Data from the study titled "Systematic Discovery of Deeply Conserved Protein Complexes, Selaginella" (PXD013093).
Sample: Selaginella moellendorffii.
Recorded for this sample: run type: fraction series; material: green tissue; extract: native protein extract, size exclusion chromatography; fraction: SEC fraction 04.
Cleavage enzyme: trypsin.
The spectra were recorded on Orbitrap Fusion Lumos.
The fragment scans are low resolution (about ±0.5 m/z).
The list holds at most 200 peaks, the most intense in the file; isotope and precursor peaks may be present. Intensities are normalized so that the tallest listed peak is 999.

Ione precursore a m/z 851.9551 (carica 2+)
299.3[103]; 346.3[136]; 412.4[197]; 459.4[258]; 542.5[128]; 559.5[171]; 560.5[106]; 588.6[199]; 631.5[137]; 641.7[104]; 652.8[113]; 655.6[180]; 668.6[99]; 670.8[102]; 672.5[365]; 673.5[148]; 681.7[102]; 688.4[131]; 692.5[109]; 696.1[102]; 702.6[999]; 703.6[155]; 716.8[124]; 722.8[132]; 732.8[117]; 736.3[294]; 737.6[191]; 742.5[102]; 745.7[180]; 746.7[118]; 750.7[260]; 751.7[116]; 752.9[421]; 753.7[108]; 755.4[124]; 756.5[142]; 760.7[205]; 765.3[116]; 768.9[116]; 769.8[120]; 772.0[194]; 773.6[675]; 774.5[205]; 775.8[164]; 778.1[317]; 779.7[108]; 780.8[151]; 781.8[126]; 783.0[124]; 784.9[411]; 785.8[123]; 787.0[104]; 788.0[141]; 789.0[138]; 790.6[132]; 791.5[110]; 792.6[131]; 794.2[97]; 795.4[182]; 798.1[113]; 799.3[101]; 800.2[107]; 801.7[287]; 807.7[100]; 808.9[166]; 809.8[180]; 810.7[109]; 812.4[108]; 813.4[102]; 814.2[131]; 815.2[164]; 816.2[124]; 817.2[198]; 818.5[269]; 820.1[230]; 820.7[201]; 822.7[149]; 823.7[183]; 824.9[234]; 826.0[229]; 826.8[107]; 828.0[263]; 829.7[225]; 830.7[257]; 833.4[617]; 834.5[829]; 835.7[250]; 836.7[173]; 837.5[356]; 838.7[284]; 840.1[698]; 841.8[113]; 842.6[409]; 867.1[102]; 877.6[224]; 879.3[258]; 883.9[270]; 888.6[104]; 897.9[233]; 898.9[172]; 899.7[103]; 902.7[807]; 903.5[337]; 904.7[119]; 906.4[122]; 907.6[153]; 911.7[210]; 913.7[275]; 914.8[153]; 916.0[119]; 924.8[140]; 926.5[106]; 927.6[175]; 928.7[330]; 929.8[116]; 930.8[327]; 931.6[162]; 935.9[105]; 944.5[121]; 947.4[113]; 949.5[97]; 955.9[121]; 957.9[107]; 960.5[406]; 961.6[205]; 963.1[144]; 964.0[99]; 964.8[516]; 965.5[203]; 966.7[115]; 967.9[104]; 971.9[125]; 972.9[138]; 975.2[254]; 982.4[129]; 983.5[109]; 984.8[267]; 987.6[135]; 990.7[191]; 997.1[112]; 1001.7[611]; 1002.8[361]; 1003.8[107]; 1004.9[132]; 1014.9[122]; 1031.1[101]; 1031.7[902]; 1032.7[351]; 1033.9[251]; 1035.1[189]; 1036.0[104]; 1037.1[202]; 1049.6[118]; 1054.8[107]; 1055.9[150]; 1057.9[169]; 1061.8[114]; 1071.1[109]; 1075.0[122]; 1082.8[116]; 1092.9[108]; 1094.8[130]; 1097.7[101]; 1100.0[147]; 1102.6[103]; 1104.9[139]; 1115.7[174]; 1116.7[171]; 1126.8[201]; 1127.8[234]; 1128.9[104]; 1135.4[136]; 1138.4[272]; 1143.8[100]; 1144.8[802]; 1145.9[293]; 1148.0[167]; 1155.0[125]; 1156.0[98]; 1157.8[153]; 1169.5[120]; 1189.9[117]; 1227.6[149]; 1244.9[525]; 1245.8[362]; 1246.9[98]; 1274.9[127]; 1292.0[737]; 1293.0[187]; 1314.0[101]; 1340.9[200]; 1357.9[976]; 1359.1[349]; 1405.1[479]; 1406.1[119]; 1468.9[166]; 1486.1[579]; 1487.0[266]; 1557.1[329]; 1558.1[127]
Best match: NLALFLEEANEIQAK - confident
Modifications: none
Formula: C76H123N19O25
Theoretical neutral mass: 1701.8938 Da
Mass error: +1.1 ppm
Matched intensity: 33%
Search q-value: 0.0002
Order not shown by the fragments: N1-A3, Q13-A14
Interpreted peaks: y3 at 346.3 | b4 at 412.4 | b5-NH3 at 542.5 | b5 at 559.5 | y5 at 588.6 | b6-NH3 at 655.6 | b6 at 672.5 | b6+i at 673.5 | y6 at 702.6 | y6+i at 703.6 | y7 at 773.6 | y7+i at 774.5 | b7 at 801.7 | y8 at 902.7 | y8+i at 903.5 | b8-NH3 at 913.7 | b8-NH3+i at 914.8 | b8 at 930.8 | b8+i at 931.6 | b9 at 1001.7 | b9+i at 1002.8 | y9 at 1031.7 | y9+i at 1032.7 | b10 at 1115.7 | y10 at 1144.8 | y10+i at 1145.9 | b11 at 1244.9 | b11+i at 1245.8 | y11 at 1292.0 | y11+i at 1293.0 | b12-NH3 at 1340.9 | b12 at 1357.9 | b12+i at 1359.1 | y12 at 1405.1 | y12+i at 1406.1 | b13-NH3 at 1468.9 | b14 at 1557.1 | b14+i at 1558.1